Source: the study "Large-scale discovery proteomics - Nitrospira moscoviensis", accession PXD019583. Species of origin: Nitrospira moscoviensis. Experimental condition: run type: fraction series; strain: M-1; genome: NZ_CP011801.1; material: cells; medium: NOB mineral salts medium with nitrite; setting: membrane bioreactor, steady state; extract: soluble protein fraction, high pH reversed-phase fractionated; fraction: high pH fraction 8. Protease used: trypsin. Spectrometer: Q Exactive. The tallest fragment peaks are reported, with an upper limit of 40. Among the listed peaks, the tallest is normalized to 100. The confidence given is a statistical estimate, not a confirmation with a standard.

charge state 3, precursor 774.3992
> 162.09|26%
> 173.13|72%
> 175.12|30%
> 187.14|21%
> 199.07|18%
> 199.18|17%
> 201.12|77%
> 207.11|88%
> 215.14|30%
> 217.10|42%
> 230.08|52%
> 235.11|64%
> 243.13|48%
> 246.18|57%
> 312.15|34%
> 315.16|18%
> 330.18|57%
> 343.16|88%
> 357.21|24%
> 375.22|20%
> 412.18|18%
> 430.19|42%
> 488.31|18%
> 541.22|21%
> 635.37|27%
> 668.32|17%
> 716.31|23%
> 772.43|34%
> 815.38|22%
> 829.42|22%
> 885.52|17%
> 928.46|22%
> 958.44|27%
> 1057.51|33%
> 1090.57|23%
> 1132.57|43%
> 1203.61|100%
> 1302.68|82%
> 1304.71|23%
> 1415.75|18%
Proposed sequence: FSLESLNDIVASC(+57.02)LHFIEVK [0.99]
Modifications: carbamidomethylation on C13
Precursor mass error: -0.7 ppm
Matched intensity: 74%
Protein match: histidine kinase (NITMOv2_1387, A0A0K2GAB1)
Organism: Nitrospira moscoviensis
Observed mass: 2320.176 Da
Explained peaks:
> 162.09|26% ?
> 173.13|72% int SL-CO
> 175.12|30% ?
> 187.14|21% ?
> 199.07|18% ?
> 199.18|17% ?
> 201.12|77% int SL
> 207.11|88% a(2)
> 215.14|30% int LE-CO
> 217.10|42% b(2)-H2O
> 230.08|52% int ND
> 235.11|64% b(2)
> 243.13|48% int LE
> 246.18|57% y(2)
> 312.15|34% ?
> 315.16|18% int SLN
> 330.18|57% b(3)-H2O
> 343.16|88% int LND
> 357.21|24% y(3)-H2O
> 375.22|20% y(3)
> 412.18|18% ?
> 430.19|42% int SLND
> 488.31|18% y(4)
> 541.22|21% ?
> 635.37|27% y(5)
> 668.32|17% ?
> 716.31|23% ?
> 772.43|34% y(6)
> 815.38|22% ?
> 829.42|22% ?
> 885.52|17% y(7)
> 928.46|22% ?
> 958.44|27% ?
> 1057.51|33% ?
> 1090.57|23% ?
> 1132.57|43% y(9)
> 1203.61|100% y(10)
> 1302.68|82% y(11)
> 1304.71|23% ?
> 1415.75|18% y(12)